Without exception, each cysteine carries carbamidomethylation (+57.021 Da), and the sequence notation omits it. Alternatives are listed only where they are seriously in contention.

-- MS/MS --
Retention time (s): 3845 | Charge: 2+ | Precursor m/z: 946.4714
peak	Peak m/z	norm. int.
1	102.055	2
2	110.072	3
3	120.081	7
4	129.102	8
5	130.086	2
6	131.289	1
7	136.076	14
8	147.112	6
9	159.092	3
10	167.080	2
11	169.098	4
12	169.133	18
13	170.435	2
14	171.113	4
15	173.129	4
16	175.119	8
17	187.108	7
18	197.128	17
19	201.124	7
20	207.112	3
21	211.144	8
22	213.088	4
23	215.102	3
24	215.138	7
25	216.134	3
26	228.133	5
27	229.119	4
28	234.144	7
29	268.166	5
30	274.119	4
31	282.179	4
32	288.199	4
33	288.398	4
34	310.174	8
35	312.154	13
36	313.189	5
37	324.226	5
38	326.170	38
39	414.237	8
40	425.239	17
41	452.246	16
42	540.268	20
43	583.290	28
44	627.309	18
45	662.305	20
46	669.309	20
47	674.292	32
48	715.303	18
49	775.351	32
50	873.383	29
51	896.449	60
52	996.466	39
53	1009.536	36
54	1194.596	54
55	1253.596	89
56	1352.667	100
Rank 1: DVPVEVDEIEALMAAYK
Chance of being right: 99%
PTMs: none; Chemical formula: C84H134N18O29S; Precursor error: -0.1 ppm; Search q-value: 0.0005; From protein: Aminopeptidase P N-terminal domain-containing protein (PPAR00522_LOCUS8941, A0A7S0UVA5); Order not shown by the fragments: D1-V2, V4-E5, D7-E8, E10-L12
Annotated peaks:
ion	m/z
y1	147.112
y2	310.174
y4	452.246
y5	583.290
y8	896.449
y9	1009.536
y11	1253.596
y11 2+	627.309
y12	1352.667
b2	215.102
b3	312.154
b5	540.268
y1-H2O	129.102
y1-NH3	130.086
a2	187.108
VP-CO internal	169.133
VP internal	197.128
VE-CO internal	201.124
VE internal	229.119
MAA internal	274.119
PVE internal	326.170
VPVE internal	425.239
PVEVDE internal	669.309
imm. E	102.055
imm. Y	136.076

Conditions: Origin (species): Polytomella sp. SAG 198.80. Sample details: strain: SAG 198.80; material: cells; medium: HAP medium with acetate (1 gC/L); time: exponential growth phase. Protease for the digest: trypsin. Analysis was carried out on Q Exactive HF.